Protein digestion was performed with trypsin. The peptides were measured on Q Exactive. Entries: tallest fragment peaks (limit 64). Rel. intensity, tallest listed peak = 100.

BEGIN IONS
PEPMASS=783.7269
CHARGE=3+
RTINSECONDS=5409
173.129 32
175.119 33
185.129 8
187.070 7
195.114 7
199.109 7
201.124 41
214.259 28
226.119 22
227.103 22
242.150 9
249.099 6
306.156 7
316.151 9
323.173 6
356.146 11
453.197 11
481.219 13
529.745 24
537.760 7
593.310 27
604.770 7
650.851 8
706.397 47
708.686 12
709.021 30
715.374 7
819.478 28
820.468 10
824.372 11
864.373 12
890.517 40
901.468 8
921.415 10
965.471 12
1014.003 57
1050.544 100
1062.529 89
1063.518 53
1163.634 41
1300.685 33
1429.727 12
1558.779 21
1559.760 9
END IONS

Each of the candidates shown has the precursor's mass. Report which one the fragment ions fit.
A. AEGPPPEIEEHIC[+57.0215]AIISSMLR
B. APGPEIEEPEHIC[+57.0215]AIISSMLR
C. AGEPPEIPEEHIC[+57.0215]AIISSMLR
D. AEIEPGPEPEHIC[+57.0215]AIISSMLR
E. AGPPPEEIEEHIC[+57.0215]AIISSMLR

(E)

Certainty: high, 99%
Marked peaks: 175.119: y1; 593.310: y5; 706.397: y6; 819.478: y7; 890.517: y8; 1050.544: y9; 1163.634: y10; 1300.685: y11; 650.851: y11^2+; 1429.727: y12; 715.374: y12^2+; 1558.779: y13; 965.471: y16^2+; 1014.003: y17^2+; 1062.529: y18^2+; 708.686: y18^3+; 226.119: b3; 323.173: b4; 173.129: int. IS-28; 185.129: int. AI; 195.114: int. PP; 199.109: int. PE-28; 201.124: int. IS; 227.103: int. PE; 356.146: int. PEE; 453.197: int. PPEE